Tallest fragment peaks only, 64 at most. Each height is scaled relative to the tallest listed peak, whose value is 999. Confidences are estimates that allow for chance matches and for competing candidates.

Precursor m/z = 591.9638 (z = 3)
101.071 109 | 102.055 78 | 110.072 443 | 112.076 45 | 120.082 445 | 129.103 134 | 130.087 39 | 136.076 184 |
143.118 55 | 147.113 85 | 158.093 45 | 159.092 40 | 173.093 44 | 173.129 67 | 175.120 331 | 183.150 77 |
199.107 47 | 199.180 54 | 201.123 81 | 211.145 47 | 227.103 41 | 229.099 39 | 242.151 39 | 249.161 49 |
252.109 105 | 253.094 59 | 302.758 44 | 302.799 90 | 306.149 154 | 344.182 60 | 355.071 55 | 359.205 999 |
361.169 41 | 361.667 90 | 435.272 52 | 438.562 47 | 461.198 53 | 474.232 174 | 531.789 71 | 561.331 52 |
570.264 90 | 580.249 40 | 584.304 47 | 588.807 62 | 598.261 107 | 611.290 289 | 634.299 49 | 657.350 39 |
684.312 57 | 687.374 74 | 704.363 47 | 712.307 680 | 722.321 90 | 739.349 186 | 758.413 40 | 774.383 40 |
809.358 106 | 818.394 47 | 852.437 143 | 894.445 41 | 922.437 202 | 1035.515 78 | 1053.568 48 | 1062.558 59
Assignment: (pyro)-QTFTHNPLLQHDPSR (0.99)
Modified residues: cyclisation to pyroglutamate on the N-terminus
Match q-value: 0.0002
Order taken from the database: Q1-T4, P13-S14
Peaks accounted for:
| m/z | ion |
|---|---|
| 101.071 | imm Q |
| 110.072 | imm H |
| 120.082 | imm F |
| 158.093 | y1-17 |
| 175.120 | y1 |
| 183.150 | internal PL-28 |
| 211.145 | internal PL |
| 242.151 | internal LQ |
| 252.109 | internal HN |
| 253.094 | internal HD |
| 306.149 | y5(2+) |
| 359.205 | y3 |
| 361.169 | y6-18(2+) |
| 361.667 | y6-17(2+) |
| 461.198 | b4 |
| 474.232 | y4 |
| 531.789 | y9(2+) |
| 570.264 | a5 |
| 580.249 | b5-18 |
| 588.807 | y10(2+) |
| 598.261 | b5 |
| 611.290 | y5 |
| 657.350 | y11(2+) |
| 684.312 | a6 |
| 712.307 | b6 |
| 722.321 | y6-17 |
| 739.349 | y6 |
| 809.358 | b7 |
| 852.437 | y7 |
| 894.445 | a8 |
| 922.437 | b8 |
| 1035.515 | b9 |
| 1062.558 | y9 |

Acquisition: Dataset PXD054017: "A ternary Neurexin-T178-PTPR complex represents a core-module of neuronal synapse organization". The study covers Mus musculus and Rattus norvegicus. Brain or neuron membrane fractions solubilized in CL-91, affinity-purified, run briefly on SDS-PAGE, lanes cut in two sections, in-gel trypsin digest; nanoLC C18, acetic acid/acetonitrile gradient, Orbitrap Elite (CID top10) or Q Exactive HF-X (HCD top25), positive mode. Peptides were produced with trypsin as the protease. The spectra were recorded with HCD fragmentation.